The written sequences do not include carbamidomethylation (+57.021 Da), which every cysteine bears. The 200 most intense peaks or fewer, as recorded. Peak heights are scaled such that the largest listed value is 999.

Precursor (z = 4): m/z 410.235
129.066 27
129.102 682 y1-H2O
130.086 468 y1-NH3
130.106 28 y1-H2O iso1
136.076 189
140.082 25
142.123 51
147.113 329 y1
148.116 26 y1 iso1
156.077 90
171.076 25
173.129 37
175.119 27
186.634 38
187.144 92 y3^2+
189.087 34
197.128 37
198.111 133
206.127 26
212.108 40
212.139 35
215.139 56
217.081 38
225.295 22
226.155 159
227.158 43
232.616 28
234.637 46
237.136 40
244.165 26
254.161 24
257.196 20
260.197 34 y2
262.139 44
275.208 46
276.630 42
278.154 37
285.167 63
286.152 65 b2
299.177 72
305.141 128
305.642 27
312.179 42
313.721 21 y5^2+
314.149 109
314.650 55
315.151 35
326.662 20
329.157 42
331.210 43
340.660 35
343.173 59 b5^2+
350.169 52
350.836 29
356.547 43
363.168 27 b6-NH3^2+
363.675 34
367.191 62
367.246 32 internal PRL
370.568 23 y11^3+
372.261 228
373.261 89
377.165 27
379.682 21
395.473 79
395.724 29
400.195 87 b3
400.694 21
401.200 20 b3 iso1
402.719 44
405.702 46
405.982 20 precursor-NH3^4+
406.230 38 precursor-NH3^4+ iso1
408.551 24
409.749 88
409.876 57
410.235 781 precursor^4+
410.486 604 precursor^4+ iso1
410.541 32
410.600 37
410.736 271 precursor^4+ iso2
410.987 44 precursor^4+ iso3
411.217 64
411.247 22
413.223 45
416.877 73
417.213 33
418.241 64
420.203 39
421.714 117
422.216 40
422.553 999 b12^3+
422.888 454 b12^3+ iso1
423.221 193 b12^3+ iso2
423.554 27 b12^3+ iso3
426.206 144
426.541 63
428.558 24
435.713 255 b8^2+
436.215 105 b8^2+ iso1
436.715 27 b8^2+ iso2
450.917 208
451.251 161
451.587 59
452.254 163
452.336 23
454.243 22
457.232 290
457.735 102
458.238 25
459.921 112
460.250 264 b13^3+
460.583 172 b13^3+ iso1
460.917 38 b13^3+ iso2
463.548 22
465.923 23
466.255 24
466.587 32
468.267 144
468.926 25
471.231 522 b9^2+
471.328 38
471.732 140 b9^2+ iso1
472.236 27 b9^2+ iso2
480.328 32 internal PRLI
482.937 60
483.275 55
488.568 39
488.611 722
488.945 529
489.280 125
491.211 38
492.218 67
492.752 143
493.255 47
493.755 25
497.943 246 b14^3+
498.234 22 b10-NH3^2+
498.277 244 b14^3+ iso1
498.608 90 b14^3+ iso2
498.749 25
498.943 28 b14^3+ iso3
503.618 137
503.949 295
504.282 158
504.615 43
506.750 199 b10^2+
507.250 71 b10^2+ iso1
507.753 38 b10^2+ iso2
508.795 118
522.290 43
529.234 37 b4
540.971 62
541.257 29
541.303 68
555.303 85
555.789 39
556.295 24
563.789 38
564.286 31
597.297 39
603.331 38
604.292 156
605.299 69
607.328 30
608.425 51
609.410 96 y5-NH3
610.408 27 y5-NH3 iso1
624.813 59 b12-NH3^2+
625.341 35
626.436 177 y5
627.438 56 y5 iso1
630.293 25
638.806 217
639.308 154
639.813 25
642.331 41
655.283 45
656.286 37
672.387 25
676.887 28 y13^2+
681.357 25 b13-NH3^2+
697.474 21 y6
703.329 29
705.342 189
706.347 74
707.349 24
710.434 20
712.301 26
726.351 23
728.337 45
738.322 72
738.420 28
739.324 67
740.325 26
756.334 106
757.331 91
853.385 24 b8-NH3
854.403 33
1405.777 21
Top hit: RENERGGAAAPRLIK (99%)
Modifications: none; Elemental formula: C68H120N26O21; Calculated monoisotopic mass: 1636.9121 Da; Matched intensity: 45%; Bond coverage: 10 of 14; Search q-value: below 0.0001; From protein: Uncharacterized protein LOC113491731 isoform X1 (LOC113491731, A0A7E5V8R6); Stretches of unproven order: R1-E2, G6-A8, P11-R12

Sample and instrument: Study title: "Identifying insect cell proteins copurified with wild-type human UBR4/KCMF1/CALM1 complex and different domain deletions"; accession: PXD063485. Material from Trichoplusia ni was analysed. Sample conditions: strain: High Five cells; material: purified recombinant human UBR4/KCMF1/CALM1 complex with copurified insect proteins; extract: HisTrap affinity and size-exclusion purification. The protease here was trypsin. These are HCD spectra acquired on Orbitrap Exploris 480.